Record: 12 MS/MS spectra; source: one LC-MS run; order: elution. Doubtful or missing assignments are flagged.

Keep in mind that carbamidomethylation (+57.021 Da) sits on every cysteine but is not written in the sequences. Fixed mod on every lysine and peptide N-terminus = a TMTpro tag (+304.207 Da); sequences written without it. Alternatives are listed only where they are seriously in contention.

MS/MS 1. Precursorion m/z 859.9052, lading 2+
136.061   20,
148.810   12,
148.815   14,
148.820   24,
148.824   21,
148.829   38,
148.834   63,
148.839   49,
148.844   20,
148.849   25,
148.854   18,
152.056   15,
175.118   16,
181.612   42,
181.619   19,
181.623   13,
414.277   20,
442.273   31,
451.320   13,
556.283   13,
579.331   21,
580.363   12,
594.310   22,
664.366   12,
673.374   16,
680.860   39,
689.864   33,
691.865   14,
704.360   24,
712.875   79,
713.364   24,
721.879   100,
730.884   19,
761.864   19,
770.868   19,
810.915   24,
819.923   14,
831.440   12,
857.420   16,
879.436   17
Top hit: HHYDS[+79.9663]DEK, probability 0.90
Elemental formula: C59[13C]14H110N15[15N]4O26P; Bonds covered: 5 of 7; Measured neutral mass: 1717.796 Da
Peaks accounted for: b_1 442.273 | parent-H3PO4^2 810.915 | b_2 579.331 | a_1 414.277 | y_5-H3PO4 879.436 | b_4 857.420 | y_1 451.320 | y_2 580.363

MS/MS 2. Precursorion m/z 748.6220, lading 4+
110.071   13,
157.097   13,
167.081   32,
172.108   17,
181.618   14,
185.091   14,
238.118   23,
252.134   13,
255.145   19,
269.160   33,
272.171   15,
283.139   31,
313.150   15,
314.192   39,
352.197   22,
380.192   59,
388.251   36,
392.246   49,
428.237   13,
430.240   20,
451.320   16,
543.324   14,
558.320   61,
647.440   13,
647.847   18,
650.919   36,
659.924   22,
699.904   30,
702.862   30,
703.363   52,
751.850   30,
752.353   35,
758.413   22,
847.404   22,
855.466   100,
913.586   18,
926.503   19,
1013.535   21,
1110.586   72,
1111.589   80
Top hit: SPS[+79.9663]PPTQHTGQPPGQPSAPSQLSAPR, probability 0.90
Elemental formula: C119[13C]7H201N36[15N]2O44P; Bonds covered: 11 of 25; Measured neutral mass: 2990.459 Da
Peaks accounted for: y_8 855.466 | y_11 13C 1111.589 | y_11 1110.586 | b_3-H3PO4 558.320 | int GQPP 380.192 | b_1 392.246 | b_11^2 13C 752.353 | int PS-H2O 167.081 | int GQP 283.139 | b_11-H3PO4^2 702.862 | b_11^2 751.850 | y_7 758.413 | y_10 1013.535 | y_4 430.240 | y_9 926.503 | y_2-NH3 255.145 | y_3^2 172.108 | int QPS 313.150 | y_2 272.171 | int PS 185.091 | y_5 543.324 | int PPG 252.134 | y_8^2 428.237 | H immonium 110.071 | int PS-CO 157.097

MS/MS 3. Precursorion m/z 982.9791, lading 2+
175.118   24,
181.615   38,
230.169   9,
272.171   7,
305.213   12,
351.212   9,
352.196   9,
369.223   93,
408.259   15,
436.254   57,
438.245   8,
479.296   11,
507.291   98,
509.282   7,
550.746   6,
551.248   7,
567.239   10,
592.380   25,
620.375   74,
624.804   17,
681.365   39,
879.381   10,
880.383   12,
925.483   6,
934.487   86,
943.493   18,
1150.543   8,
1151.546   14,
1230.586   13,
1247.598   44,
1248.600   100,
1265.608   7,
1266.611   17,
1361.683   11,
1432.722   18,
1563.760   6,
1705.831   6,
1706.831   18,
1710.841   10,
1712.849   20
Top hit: MALPPQEDATAS[+79.9663]PPR, probability 0.99
Elemental formula: C75[13C]7H135N20[15N]2O29PS; Bonds covered: 6 of 14; Measured neutral mass: 1963.944 Da
Peaks accounted for: b_2 507.291 | y_3 369.223 | b_3 620.375 | b_1 436.254 | y_12-H3PO4 1247.598 | y_7-H3PO4 681.365 | a_3 592.380 | y_1 175.118 | a_1 408.259 | tag ion 305.213 | a_2 479.296 | int PPQED 567.239 | y_3-H2O 351.212 | y_3-NH3 352.196 | y_11-H3PO4 1150.543 | y_4-H3PO4 438.245 | y_2 272.171 | y_5-H3PO4 509.282

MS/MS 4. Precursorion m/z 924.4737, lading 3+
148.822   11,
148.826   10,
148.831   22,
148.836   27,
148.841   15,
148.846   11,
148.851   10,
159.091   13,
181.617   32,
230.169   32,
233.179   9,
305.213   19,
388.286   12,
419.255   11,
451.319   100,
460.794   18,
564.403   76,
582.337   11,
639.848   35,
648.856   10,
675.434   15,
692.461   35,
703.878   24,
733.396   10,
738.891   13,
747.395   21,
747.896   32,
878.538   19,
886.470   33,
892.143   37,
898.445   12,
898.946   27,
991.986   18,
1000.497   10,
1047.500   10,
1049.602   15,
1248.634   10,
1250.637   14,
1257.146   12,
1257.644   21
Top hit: NKS[+79.9663]NEDQSMGNWQIK, probability 0.99
Elemental formula: C97[13C]21H191N26[15N]6O39PS; Bonds covered: 6 of 14; Measured neutral mass: 2770.399 Da
Peaks accounted for: y_1 451.319 | y_2 564.403 | y_3 692.461 | b_6-H3PO4^2 639.848 | b_8-H3PO4^2 13C 747.896 | b_7-H3PO4^2 703.878 | b_8-H3PO4^2 747.395 | y_4 878.538 | tag ion 305.213 | b_3-H3PO4^2 460.794 | y_6 1049.602 | y_3-NH3 675.434 | y_8-NH3 1250.637 | W immonium 159.091 | b_11-H3PO4^2 898.445 | b_5-H3PO4^2 582.337 | b_1 419.255

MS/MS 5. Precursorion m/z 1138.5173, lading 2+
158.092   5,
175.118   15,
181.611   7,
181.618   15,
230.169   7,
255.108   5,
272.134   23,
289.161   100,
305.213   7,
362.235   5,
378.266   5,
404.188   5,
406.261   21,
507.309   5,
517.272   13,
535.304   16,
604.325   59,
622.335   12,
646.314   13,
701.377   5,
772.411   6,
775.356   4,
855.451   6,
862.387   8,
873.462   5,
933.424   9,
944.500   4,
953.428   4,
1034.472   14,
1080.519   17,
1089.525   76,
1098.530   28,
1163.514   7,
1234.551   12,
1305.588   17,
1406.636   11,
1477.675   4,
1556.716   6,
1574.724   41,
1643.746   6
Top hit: TES[+79.9663]PATAAETASEELDNR, probability 0.99
Elemental formula: C83[13C]7H148N23[15N]2O41P; Bonds covered: 17 of 17; Measured neutral mass: 2275.020 Da
Peaks accounted for: y_2 289.161 | parent-H3PO4^2 1089.525 | b_3-H3PO4 604.325 | y_15 1574.724 | y_2-NH3 272.134 | b_1 406.261 | y_12 1305.588 | b_2 535.304 | y_1 175.118 | y_9 1034.472 | y_5 646.314 | y_4 517.272 | y_11 1234.551 | y_13 1406.636 | y_8 933.424 | y_7 862.387 | tag ion 305.213 | y_10 1163.514 | y_16-H3PO4 1643.746 | y_15-H2O 1556.716 | b_5-H3PO4 772.411 | a_2 507.309 | y_3 404.188 | b_6-H3PO4 873.462 | y_1-NH3 158.092 | b_4-H3PO4 701.377 | a_1 378.266 | y_14 1477.675 | b_6-H2O 953.428 | b_7-H3PO4 944.500 | y_6 775.356

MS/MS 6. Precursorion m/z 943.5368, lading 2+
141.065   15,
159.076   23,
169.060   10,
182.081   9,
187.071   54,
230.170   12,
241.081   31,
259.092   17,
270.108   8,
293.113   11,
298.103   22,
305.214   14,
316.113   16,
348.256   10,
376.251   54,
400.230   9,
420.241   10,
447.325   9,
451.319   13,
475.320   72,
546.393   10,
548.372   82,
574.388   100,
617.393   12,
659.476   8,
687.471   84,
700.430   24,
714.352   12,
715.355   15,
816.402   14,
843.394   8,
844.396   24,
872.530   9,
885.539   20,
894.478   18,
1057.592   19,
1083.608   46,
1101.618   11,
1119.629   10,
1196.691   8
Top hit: AVVLPGGTATS[+79.9663]PK, probability 0.90
Elemental formula: C69[13C]14H143N16[15N]4O26P; Bonds covered: 6 of 12; Measured neutral mass: 1885.059 Da
Peaks accounted for: b_3 574.388 | b_4 687.471 | y_2 548.372 | b_2 475.320 | b_1 376.251 | int GT 159.076 | int GT-H2O 141.065 | tag ion 305.214 | y_1 451.319 | y_3-H3PO4 617.393 | y_9-H3PO4 1101.618 | a_1 348.256 | a_3 546.393 | a_2 447.325 | a_4 659.476

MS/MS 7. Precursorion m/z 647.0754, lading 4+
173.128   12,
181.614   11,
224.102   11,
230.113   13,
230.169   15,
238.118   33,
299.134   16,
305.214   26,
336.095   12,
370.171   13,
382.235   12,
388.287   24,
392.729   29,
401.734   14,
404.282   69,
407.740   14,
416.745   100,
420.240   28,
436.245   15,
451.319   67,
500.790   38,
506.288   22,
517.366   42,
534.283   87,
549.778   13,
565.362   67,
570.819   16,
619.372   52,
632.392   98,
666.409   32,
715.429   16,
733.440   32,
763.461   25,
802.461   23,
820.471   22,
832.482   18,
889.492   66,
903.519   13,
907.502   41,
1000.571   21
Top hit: VLDTSSLT[+79.9663]QSAPAS[+79.9663]PTNK, probability 0.50 or VLDTSSLTQS[+79.9663]APAS[+79.9663]PTNK, probability 0.45
The doubt is over which residue is modified.
Measured neutral mass: 2584.272 Da
Peaks accounted for under the best match: y_5-H3PO4^2 416.745 | b_3 632.392 | b_1 404.282 | y_2 565.362 | y_1 451.319 | b_6-H2O 889.492 | b_2 517.366 | b_6 907.502 | y_7-H3PO4^2 500.790 | y_3 666.409 | b_4 733.440 | tag ion 305.214 | y_4 763.461 | b_5-H2O 802.461 | b_5 820.471 | y_7-H3PO4 1000.571 | y_5-H3PO4 832.482 | b_4-H2O 715.429 | y_7^2 549.778 | y_6-H3PO4 903.519 | int PAS[+79.9663] 336.095 | y_4^2 382.235

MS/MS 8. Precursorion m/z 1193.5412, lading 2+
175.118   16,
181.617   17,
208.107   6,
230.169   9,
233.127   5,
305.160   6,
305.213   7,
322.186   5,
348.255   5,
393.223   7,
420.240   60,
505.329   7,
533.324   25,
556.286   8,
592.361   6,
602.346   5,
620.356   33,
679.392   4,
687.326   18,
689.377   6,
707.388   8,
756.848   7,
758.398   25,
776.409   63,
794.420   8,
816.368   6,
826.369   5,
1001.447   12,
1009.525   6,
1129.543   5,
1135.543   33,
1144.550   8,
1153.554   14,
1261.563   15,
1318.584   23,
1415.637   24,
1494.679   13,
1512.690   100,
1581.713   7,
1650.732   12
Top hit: DLSSS[+79.9663]PPGPYGQEMYAFR, probability 0.99
Elemental formula: C97[13C]7H154N23[15N]2O35PS; Bonds covered: 15 of 17; Measured neutral mass: 2385.068 Da
Peaks accounted for: y_13 1512.690 | b_5-H3PO4 776.409 | b_1 420.240 | b_3 620.356 | b_2 533.324 | y_12 1415.637 | y_11 1318.584 | y_5 687.326 | y_1 175.118 | y_10 1261.563 | y_13-H2O 1494.679 | y_8 1001.447 | b_4 707.388 | parent-H3PO4^2 1144.550 | y_4 556.286 | y_13^2 756.848 | a_2 505.329 | y_14-H3PO4 1581.713 | y_3 393.223 | tag ion 305.213 | a_3 592.361 | y_6 816.368 | b_4-H2O 689.377 | y_2-NH3 305.160 | y_2 322.186 | b_3-H2O 602.346 | a_4 679.392

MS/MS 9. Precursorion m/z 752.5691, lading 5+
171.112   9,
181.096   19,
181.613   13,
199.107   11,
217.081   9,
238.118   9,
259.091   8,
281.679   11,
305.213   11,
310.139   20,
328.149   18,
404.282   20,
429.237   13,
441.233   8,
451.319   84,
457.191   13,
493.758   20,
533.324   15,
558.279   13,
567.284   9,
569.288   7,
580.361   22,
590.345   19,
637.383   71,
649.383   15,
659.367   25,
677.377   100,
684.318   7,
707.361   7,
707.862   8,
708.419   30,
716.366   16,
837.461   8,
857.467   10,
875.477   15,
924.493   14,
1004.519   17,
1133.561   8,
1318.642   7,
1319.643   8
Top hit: VEGSPTEEANLPTELQDNSLS[+79.9663]PAASEAGEK, probability 0.65 or VEGSPTEEANLPTELQDNS[+79.9663]LSPAASEAGEK, probability 0.15 or VEGSPTEEANLPT[+79.9663]ELQDNSLSPAASEAGEK, probability 0.10
The doubt is over which residue is modified.
Measured neutral mass: 3757.809 Da
Peaks accounted for under the best match: b_4 677.377 | y_1 451.319 | y_3 637.383 | y_4 708.419 | b_4-H2O 659.367 | y_2 580.361 | int PTE-H2O 310.139 | b_1 404.282 | int PT-H2O 181.096 | b_3 590.345 | int PTE 328.149 | b_7 1004.519 | b_6 875.477 | a_4 649.383 | b_2 533.324 | y_6 924.493 | int PTEE 457.191 | y_2-H2O^2 281.679 | tag ion 305.213 | int PT 199.107 | b_6-H2O 857.467 | int SE 217.081 | int PT-CO 171.112 | int EE 259.091 | int LPTE 441.233 | b_8 1133.561 | y_5 837.461 | b_10 13C 1319.643 | b_10 1318.642 | int PTELQD 684.318 | int PTELQ 569.288

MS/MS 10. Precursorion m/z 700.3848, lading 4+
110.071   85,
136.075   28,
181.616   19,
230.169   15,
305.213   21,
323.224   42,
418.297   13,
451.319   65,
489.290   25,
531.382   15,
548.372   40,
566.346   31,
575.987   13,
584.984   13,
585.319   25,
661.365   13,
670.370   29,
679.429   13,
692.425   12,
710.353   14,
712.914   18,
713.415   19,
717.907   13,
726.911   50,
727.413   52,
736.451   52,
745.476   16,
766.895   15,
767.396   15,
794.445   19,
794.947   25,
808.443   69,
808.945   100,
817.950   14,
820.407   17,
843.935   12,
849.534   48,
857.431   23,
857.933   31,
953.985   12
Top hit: VLLS[+79.9663]PSIPSVGQDQTLSPGSK, probability 0.55 or ILDS[+79.9663]VQGKSTVSEQADK via the M+1 peak, probability 0.05 or none of these, probability 0.40
The fragments do not clearly separate these candidates.
Measured neutral mass: 2797.510 Da
Peaks accounted for under the best match: y_1 451.319 | tag ion 305.213 | y_4 692.425

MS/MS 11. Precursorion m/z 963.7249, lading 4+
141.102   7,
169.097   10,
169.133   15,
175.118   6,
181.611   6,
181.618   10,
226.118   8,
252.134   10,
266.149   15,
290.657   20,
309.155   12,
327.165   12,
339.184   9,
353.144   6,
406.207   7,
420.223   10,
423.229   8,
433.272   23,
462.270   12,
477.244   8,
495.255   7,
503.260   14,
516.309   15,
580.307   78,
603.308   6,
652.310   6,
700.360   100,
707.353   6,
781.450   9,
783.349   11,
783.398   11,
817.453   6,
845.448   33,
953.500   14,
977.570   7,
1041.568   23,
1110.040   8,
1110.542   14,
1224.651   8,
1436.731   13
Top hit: GAM[+15.9949]PPAPVPAGTPAPPGPATMMPDGTLGLT[+79.9663]PPTTER, probability 0.90
Elemental formula: C159[13C]7H269N40[15N]2O54PS3; Bonds covered: 7 of 35; Measured neutral mass: 3850.870 Da
Peaks accounted for: y_6 700.360 | b_3 580.307 | b_6 845.448 | b_8 1041.568 | b_2 433.272 | b_3-CH4SO 516.309 | int PPA 266.149 | y_9-H3PO4 953.500 | y_22-H3PO4^2 13C 1110.542 | y_14-H3PO4 1436.731 | int PPAPV 462.270 | int PAGT 327.165 | y_7-H3PO4 783.398 | int PA 169.097 | int PPG 252.134 | int PAPPG 420.223 | b_6-CH4SO 781.450 | y_12-H3PO4 1224.651 | y_22-H3PO4^2 1110.040 | int PAG 226.118 | b_8-CH4SO 977.570 | int PAGTPA 495.255 | int PA-CO 141.102 | a_6 817.453 | y_5 603.308 | y_1 175.118

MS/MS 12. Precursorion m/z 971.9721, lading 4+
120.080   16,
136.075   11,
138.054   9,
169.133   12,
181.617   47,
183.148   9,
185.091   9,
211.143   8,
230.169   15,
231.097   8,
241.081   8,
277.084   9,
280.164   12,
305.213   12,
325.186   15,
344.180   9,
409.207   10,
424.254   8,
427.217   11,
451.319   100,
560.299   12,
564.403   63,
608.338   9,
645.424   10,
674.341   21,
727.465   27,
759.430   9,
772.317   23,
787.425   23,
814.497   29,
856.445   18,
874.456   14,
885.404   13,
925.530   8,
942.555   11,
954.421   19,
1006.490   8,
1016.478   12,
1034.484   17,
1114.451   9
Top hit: S[+79.9663]ADNLSCPSPLNVMEPVTELM[+15.9949]QEQSYLK, probability 0.50 or S[+79.9663]ADNLSCPSPLNVM[+15.9949]EPVTELMQEQSYLK, probability 0.35
The doubt is over which residue is modified.
Measured neutral mass: 3883.859 Da
Peaks accounted for under the best match: y_1 451.319 | y_2 564.403 | y_4 814.497 | y_3 727.465 | b_5-H3PO4 787.425 | b_4 772.317 | b_4-H3PO4 674.341 | b_6-H2O 954.421 | b_7-H3PO4 1034.484 | int PLN 325.186 | b_6-H3PO4 874.456 | b_5 885.404 | tag ion 305.213 | b_3-H3PO4 560.299 | int EPVT 427.217 | y_5 942.555 | Y immonium 136.075 | b_7-H2O 1114.451 | int PL-CO 183.148 | int TEL 344.180 | int PSPLNV 608.338 | int PS 185.091 | int TE 231.097 | y_5-NH3 925.530 | int PLNV 424.254 | int PL 211.143

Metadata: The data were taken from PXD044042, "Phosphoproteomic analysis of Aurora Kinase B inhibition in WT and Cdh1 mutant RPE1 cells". Taxon: Homo sapiens. The study asks how inhibition of Aurora kinase B with barasertib changes protein phosphorylation in wild-type and Cdh1 mutant RPE1 cells. Conditions were multiplexed with TMT16 labelling, and phosphopeptides were enriched and analysed; both runs hold the pooled labelled mix. The sample: strain: RPE1; material: cells; tmt mix: wild type and Cdh1 mutant, barasertib and untreated. For digestion, trypsin was used. Spectra from Orbitrap Eclipse, fragmentation method HCD.